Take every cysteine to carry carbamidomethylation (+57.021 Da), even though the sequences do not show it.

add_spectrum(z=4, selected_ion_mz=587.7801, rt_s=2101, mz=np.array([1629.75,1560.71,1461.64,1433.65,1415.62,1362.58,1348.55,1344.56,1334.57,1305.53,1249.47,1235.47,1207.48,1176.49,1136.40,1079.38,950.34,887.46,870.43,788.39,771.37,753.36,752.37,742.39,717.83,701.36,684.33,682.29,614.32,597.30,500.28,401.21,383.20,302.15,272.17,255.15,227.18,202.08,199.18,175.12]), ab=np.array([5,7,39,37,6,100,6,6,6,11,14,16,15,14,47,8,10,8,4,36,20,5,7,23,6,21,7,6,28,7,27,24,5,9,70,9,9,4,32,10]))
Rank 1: IIGCIDHHDDEGVVSSNVEPR
P(correct): 99%
PTMs: only the fixed ones
Chemical formula: C97H154N30O36S
Theoretical neutral mass: 2347.0863 Da
Precursor error: +2.1 ppm
Share of listed intensity explained: 72%
Cleavages seen: 10 of 20
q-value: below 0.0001
Source protein: DHHA2 domain-containing protein (SMACR_01039, A0A8S8ZWZ5)
Protein's organism: Sordaria macrospora
Fragment annotation:
ion	m/z
b12	1362.58
y2	272.17
b13	1461.64
a13	1433.65
y7	788.39
a2	199.18
y5	614.32
y4	500.28
y3	401.21
y6	701.36
y7-NH3	771.37
y1	175.12
b2	227.18
y2-NH3	255.15
y8	887.46
b14	1560.71
y5-NH3	597.30
y6-NH3	684.33
b12-H2O	1344.56
a12	1334.57
b15-H2O	1629.75
y3-H2O	383.20
internal SN	202.08
y8-NH3	870.43

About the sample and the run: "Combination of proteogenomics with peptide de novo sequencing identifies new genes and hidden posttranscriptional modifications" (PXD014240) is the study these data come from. Taxon: Sordaria macrospora. Sample details: strain: R19027 (wild type); genotype: wild type; genome: PRJNA391581; material: mycelium; time: 7 days; medium: BMM liquid medium; method: trypsin digestion, pH 8. Protease: trypsin.